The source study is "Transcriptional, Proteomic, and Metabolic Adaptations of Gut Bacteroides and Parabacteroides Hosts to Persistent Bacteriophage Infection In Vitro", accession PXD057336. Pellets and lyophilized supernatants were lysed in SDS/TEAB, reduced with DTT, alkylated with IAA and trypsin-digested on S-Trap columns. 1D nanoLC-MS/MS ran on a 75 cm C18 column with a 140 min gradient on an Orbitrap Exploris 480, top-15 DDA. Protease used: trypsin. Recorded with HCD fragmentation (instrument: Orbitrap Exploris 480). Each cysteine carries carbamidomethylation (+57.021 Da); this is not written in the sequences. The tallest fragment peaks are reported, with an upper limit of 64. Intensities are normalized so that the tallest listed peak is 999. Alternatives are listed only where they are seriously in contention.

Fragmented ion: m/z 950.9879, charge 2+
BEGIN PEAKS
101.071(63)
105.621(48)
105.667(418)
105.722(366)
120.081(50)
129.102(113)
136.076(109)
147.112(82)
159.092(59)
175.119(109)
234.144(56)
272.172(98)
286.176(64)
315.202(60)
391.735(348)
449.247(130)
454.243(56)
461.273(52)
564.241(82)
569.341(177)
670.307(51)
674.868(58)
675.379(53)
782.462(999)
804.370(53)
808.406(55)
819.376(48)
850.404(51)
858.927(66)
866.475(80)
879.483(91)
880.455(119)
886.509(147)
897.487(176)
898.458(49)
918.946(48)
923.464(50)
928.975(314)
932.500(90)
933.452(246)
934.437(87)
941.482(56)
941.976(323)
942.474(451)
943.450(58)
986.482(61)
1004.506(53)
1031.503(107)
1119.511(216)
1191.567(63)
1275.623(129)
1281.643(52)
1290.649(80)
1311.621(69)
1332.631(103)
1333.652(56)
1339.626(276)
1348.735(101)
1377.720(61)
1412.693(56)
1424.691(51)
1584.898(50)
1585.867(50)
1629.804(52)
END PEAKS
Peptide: AITWMNSTVN(deam)GRPVTPR [high, 99%]
Monoisotopic mass: 1899.9625 Da; Mass error: -0.7 ppm; Share of listed intensity explained: 44%; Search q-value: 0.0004; Precursor neutral mass: 1899.961 Da
Fragment matches: y7+ (782.462), prec-NH3++ (942.474), prec-H2O++ (941.976), b10+ (1119.511), y5+ (569.341), y8+ (897.487), y8++ (449.247), y8-NH3+ (880.455), y1+ (175.119), b12+ (1332.631), y2+ (272.172), y8-H2O+ (879.483), y15++ (858.927), b3+ (286.176), b9-H2O+ (986.482), imm(W) (159.092), b4-H2O+ (454.243), y13-NH3+ (1412.693), y14++ (808.406), b7+ (804.370), b15+ (1629.804), y12-NH3+ (1281.643)